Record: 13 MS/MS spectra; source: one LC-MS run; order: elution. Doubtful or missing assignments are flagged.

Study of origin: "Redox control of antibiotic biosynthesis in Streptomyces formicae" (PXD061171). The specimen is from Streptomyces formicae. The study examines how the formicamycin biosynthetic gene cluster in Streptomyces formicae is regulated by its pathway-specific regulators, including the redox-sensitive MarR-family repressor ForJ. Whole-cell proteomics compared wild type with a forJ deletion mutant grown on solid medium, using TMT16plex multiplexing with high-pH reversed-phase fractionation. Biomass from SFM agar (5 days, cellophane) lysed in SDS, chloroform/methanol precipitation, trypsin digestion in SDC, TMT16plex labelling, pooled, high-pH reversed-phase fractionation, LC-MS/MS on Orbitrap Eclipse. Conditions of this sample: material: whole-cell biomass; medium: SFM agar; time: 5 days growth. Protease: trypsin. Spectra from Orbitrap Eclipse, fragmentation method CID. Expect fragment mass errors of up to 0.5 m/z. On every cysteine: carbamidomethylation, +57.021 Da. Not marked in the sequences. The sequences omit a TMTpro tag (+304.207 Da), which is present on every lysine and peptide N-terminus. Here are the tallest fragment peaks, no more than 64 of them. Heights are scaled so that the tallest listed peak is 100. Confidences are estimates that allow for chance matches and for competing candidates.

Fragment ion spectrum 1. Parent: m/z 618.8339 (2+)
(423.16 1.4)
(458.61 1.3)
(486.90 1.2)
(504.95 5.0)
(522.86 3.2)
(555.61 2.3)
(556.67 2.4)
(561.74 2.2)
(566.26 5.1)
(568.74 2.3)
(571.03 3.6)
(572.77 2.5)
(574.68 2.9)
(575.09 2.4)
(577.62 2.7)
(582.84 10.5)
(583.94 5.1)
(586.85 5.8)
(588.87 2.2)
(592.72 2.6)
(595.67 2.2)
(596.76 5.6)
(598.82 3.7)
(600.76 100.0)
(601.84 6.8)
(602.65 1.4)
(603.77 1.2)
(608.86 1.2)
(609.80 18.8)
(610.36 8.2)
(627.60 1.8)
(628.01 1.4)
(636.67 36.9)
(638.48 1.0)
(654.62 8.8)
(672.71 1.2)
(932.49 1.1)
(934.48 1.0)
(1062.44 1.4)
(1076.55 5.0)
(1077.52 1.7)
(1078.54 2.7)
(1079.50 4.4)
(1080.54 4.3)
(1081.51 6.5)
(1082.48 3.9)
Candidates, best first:
* SAGGNATAAGR [weak]
Peak labels: 609.80 -> precursor-H2O^2

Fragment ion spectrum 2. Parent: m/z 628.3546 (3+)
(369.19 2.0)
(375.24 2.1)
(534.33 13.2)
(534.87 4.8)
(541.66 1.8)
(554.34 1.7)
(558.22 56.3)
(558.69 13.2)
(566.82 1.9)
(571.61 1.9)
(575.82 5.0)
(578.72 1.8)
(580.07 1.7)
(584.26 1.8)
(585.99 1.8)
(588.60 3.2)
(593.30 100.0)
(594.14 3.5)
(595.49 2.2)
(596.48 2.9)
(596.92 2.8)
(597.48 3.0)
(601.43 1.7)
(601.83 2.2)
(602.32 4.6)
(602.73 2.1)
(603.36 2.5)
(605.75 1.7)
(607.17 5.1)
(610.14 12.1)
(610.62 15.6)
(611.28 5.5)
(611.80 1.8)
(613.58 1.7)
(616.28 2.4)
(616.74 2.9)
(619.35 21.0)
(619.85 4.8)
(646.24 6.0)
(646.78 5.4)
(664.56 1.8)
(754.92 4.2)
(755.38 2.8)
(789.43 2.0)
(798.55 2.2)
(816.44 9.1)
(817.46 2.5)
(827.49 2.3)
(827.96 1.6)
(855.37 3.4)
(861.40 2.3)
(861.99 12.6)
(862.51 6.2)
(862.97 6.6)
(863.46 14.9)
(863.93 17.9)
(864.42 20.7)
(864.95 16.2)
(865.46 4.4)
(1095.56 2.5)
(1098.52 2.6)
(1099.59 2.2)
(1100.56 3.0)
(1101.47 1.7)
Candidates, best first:
* KNSEPSAGESLR [very weak]
Peak labels: 375.24 -> y3 | 816.44 -> y8 | 534.33 -> b4^2 | 754.92 -> b9^2 | 817.46 -> y8 iso1

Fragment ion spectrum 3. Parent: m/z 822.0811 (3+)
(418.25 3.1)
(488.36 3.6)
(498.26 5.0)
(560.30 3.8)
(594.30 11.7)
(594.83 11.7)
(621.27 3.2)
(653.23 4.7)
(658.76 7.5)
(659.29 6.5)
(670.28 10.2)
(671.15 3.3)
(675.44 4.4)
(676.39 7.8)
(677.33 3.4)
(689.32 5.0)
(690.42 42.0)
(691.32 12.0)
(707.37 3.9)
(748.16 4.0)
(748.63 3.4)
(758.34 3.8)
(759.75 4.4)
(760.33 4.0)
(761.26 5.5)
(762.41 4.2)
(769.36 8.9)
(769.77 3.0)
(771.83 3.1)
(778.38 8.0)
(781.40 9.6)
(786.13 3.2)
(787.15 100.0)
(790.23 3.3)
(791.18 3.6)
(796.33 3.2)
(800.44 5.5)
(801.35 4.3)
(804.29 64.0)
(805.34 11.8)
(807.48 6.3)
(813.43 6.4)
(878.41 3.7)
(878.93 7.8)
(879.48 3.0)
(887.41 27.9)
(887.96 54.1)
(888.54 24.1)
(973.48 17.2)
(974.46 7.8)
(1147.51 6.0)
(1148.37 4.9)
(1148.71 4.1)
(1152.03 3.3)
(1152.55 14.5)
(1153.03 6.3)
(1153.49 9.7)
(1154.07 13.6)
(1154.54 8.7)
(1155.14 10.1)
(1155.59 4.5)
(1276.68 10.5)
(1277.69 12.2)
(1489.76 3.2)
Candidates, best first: no confident match

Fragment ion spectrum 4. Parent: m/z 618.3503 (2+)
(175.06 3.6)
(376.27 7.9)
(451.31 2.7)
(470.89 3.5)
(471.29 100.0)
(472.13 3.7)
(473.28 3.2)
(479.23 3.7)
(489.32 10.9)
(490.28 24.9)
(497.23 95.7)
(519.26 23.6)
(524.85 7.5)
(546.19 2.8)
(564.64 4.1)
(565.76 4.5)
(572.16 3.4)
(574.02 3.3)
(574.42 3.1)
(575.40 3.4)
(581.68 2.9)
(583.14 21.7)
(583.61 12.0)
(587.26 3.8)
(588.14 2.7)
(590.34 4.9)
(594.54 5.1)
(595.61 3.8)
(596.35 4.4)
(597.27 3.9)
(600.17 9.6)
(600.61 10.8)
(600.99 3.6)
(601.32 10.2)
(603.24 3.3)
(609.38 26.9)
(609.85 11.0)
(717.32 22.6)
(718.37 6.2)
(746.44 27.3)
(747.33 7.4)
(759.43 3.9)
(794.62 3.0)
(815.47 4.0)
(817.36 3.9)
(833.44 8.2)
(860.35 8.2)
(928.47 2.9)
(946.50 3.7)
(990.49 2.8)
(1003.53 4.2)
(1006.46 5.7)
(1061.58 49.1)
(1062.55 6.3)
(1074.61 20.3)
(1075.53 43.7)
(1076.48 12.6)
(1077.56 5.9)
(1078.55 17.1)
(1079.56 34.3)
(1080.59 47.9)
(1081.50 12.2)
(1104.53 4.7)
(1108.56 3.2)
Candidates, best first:
* AIQESIDR [strong]
Cleavages seen: 6 of 7
Protein match: Oligopeptide ABC transporter, periplasmic oligopeptide-binding protein OppA (KY5_0067, A0A291Q0Q4)
Organism: Streptomyces formicae
Order taken from the database: Q3-E4
Peak labels: 175.06 -> y1 | 490.28 -> y4 | 860.35 -> y7 | 376.27 -> b1 | 489.32 -> b2 | 746.44 -> b4 | 833.44 -> b5 | 946.50 -> b6 | 1061.58 -> b7 | 601.32 -> y5-H2O | 471.29 -> b2-H2O | 815.47 -> b5-H2O | 928.47 -> b6-H2O | 609.38 -> precursor-H2O^2 | 472.13 -> b2-H2O iso1 | 1062.55 -> b7 iso1

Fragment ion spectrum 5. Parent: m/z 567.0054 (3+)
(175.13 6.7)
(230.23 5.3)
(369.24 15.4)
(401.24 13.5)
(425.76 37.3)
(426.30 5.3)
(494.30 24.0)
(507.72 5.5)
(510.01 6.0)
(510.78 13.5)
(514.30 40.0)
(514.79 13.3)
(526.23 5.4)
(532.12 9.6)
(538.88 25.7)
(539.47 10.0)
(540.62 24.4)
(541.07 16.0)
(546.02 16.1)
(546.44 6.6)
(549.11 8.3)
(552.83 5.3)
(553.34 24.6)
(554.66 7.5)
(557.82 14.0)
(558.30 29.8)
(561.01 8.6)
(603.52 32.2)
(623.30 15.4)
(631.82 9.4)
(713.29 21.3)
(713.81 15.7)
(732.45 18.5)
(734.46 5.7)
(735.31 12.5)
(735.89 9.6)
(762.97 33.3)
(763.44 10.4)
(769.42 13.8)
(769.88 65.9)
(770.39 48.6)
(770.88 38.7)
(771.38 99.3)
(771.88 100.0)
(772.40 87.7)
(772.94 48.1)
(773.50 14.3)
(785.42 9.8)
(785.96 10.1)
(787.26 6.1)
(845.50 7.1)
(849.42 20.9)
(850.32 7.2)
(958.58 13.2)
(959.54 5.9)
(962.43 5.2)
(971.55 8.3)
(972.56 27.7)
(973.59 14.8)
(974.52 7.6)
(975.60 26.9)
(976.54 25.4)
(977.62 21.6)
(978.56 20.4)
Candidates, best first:
* KLPEEGYVR [strong]
Cleavages seen: 7 of 8
Protein match: UbiD family decarboxylase associated with menaquinone via futalosine (KY5_4600, A0A291QDH7)
Organism: Streptomyces formicae
Order taken from the database: P3-E4
Peak labels: 175.13 -> y1 | 494.30 -> y4 | 623.30 -> y5 | 849.42 -> y7 | 962.43 -> y8 | 369.24 -> b1^2 | 538.88 -> b4^2 | 603.52 -> b5^2 | 631.82 -> b6^2 | 713.29 -> b7^2 | 762.97 -> b8^2 | 561.01 -> precursor-H2O^3 | 850.32 -> y7 iso1

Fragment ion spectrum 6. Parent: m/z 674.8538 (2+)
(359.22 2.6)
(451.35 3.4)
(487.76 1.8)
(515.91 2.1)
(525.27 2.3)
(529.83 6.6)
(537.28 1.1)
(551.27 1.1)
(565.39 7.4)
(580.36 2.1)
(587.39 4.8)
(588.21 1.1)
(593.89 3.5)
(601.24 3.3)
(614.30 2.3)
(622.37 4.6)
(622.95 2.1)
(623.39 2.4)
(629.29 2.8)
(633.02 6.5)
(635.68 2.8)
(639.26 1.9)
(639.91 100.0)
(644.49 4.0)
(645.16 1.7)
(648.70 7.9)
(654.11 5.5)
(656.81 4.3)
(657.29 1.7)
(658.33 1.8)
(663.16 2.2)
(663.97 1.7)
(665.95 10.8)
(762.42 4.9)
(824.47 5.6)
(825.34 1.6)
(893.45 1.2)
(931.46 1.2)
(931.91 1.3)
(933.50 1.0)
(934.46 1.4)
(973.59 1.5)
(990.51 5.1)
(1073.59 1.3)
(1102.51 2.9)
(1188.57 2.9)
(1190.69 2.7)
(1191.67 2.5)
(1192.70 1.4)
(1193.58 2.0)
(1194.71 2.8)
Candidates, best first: unassigned

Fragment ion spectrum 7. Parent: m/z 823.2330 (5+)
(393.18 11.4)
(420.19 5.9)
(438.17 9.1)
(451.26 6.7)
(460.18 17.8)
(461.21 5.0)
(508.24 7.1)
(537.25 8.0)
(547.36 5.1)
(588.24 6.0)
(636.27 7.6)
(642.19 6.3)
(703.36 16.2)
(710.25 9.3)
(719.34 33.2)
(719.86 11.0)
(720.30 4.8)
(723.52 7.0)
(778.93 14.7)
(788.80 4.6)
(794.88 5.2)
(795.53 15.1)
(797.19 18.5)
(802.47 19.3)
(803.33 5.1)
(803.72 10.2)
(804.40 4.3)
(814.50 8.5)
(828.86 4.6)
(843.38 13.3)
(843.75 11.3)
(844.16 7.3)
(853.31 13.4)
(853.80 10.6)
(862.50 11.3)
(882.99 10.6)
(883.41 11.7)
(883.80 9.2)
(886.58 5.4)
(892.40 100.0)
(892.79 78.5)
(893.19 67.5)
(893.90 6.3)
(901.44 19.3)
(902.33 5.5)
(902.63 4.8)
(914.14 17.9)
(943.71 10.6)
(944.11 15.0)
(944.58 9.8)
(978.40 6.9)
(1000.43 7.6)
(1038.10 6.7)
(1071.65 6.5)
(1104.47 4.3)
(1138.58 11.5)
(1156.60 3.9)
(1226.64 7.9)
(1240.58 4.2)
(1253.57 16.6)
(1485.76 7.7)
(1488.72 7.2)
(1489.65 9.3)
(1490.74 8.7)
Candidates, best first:
* SKPGDPALVLTNGHCVESGFPGPGEVVVDQPSTR [strong]
Cleavages seen: 11 of 33
Protein match: Serine protease (KY5_5125, A0A291QFA6)
Organism: Streptomyces formicae
Order taken from the database: S1-D5, P6-E17, S18-G19, P21-G22, P23-E25, P31-R34
Peak labels: 460.18 -> y4 | 588.24 -> y5 | 703.36 -> y6 | 802.47 -> y7 | 901.44 -> y8 | 451.26 -> y8^2 | 1000.43 -> y9 | 719.34 -> y14^2 | 547.36 -> b5^2 | 795.53 -> b17^3 | 843.75 -> b19^3 | 892.79 -> b20^3 | 944.11 -> b22^3 | 883.41 -> y8-H2O | 461.21 -> y4 iso1 | 803.33 -> y7 iso1 | 902.33 -> y8 iso1

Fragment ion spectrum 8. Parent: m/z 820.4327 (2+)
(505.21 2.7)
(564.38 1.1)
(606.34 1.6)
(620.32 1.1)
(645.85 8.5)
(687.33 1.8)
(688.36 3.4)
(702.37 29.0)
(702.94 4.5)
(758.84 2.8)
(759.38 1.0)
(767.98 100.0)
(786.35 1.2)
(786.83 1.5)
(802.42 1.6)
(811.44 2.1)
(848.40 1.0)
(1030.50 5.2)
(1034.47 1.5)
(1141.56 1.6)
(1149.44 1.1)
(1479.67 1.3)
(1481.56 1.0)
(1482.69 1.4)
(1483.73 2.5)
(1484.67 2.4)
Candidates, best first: no confident match

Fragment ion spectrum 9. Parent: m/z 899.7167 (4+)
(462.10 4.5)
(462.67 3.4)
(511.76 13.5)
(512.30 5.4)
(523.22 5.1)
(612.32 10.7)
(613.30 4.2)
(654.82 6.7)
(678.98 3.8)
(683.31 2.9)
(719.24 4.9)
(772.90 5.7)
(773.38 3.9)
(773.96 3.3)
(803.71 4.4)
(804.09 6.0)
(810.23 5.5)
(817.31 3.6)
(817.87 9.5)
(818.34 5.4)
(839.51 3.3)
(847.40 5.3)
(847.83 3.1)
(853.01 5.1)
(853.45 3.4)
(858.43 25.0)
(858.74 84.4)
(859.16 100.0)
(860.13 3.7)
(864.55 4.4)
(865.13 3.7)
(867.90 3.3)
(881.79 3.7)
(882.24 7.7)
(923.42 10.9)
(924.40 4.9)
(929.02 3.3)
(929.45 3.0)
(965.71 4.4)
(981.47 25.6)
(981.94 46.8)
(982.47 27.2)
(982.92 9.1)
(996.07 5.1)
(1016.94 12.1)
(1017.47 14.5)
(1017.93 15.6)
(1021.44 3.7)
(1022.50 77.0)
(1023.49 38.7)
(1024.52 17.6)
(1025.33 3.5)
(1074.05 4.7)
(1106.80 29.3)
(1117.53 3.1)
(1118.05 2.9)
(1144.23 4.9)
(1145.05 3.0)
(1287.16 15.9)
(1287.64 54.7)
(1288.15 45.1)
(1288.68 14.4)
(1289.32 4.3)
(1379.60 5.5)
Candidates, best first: no reliable match

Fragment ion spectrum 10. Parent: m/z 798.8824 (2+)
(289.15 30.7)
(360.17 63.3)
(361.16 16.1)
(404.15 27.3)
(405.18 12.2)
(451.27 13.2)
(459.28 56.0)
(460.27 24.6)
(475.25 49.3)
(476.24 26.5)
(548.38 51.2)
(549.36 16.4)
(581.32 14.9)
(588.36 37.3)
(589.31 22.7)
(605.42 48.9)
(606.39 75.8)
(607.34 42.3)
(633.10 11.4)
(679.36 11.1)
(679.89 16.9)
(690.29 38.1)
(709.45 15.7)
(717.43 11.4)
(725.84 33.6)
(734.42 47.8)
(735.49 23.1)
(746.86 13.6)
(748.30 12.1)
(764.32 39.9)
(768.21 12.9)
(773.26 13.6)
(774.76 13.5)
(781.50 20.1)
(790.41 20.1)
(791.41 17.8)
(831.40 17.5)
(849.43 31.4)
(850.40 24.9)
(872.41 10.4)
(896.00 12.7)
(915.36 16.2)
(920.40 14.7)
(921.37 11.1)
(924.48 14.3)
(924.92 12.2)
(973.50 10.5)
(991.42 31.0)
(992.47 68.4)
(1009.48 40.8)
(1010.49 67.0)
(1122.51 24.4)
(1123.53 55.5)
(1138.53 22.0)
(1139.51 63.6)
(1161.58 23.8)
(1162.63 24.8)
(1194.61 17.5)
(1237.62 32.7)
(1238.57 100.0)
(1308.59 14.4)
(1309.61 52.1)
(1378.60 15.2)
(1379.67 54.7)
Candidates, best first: no reliable match

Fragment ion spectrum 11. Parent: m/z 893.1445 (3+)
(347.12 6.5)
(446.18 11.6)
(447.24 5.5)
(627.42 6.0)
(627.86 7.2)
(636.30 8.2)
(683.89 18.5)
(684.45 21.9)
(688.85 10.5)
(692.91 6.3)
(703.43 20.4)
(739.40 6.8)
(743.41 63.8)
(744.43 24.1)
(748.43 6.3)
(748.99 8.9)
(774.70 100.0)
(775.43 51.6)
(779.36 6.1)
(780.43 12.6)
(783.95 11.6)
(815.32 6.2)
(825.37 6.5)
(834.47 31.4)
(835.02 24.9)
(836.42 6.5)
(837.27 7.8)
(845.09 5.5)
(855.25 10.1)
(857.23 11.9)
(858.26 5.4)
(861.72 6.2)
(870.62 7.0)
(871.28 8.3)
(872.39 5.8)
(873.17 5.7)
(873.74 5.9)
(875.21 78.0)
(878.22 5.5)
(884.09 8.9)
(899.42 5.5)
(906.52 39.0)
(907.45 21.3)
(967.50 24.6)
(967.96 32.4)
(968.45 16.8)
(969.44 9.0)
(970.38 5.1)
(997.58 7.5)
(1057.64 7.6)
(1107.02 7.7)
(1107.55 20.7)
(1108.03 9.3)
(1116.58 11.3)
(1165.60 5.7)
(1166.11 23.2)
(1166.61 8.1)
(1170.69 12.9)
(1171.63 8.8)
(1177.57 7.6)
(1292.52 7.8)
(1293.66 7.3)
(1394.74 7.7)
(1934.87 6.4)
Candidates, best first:
* VEAVAPWLTIDGDVYPTVVDGR picked at isotope +1 [strong]
Cleavages seen: 10 of 21
Order taken from the database: V1-W7, G12-D13, P16-V18, D20-R22
Peak labels: 347.12 -> y3 | 446.18 -> y4 | 743.41 -> y7 | 906.52 -> y8 | 1177.57 -> y11 | 1292.52 -> y12 | 1057.64 -> b7 | 1170.69 -> b8 | 636.30 -> b9^2 | 692.91 -> b10^2 | 836.42 -> b13^2 | 967.96 -> b15^2 | 1116.58 -> b18^2 | 1166.11 -> b19^2 | 1107.02 -> b18-H2O^2 | 703.43 -> b4 or y13^2 | 744.43 -> y7 iso1 | 907.45 -> y8 iso1 | 1171.63 -> b8 iso1 | 1293.66 -> y12 iso1

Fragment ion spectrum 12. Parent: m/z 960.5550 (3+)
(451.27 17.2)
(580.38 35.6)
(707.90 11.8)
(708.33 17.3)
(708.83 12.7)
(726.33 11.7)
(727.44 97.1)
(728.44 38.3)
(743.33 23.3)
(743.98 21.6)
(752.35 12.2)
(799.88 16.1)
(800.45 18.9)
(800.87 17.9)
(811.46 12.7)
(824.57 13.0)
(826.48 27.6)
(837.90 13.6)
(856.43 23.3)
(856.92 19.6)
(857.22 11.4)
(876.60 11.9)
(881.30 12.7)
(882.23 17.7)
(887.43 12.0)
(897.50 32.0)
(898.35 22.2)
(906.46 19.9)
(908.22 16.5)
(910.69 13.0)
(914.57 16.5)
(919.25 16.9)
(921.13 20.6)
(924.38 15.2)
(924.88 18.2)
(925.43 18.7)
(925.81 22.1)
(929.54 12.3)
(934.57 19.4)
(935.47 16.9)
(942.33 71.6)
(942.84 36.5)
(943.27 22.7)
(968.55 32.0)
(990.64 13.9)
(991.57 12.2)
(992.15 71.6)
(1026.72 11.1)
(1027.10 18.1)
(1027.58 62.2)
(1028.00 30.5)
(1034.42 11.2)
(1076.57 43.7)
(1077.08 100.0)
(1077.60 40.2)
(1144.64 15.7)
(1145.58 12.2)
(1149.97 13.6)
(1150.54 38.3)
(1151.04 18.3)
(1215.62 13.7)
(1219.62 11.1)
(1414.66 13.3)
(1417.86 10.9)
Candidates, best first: no confident match

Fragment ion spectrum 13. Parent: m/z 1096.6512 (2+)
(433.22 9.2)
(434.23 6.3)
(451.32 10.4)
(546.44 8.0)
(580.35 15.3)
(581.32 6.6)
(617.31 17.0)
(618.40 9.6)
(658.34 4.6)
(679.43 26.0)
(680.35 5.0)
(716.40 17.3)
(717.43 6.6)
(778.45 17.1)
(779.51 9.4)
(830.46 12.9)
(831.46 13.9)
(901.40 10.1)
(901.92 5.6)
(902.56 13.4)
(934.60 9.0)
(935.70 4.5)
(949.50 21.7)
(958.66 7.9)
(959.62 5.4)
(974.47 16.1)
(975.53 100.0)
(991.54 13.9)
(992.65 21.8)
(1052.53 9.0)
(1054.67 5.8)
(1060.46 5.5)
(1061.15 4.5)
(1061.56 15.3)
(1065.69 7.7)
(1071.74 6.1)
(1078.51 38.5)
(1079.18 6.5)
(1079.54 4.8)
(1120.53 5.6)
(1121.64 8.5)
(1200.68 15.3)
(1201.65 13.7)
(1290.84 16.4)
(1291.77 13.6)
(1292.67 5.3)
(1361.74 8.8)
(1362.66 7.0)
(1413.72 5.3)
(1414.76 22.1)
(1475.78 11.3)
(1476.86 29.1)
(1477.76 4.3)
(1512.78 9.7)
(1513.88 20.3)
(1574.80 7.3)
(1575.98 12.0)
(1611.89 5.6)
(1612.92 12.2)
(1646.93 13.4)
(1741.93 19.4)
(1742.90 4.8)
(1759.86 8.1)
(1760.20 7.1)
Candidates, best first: unidentified